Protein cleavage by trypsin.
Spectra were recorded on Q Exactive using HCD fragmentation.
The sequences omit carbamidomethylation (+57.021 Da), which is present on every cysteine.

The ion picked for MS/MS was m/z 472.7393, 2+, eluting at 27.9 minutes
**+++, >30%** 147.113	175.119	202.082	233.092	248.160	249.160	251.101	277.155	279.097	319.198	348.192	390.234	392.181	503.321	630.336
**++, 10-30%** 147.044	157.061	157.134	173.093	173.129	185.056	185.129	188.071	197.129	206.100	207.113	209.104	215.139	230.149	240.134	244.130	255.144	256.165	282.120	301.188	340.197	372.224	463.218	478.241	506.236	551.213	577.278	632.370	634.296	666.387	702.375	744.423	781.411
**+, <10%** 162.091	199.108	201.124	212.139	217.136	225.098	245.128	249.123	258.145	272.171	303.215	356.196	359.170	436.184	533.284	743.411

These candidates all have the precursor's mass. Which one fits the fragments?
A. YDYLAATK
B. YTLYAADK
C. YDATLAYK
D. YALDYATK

A fits best. The number of matched b and y ions is 8 for A, 2 for B, 4 for C and 6 for D.

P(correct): 0.99
Fragment annotation: a2 = 251.101; b2 = 279.097; y2 = 248.160; y4 = 390.234; y3 = 319.198; int DYL = 392.181; y1 = 147.113; int YLA = 348.192; y5 = 503.321; y2-H2O = 230.149; y6 = 666.387; y7 = 781.411; int DYLA = 463.218; y4-H2O = 372.224; int AAT = 244.130; int LAA = 256.165; y3-H2O = 301.188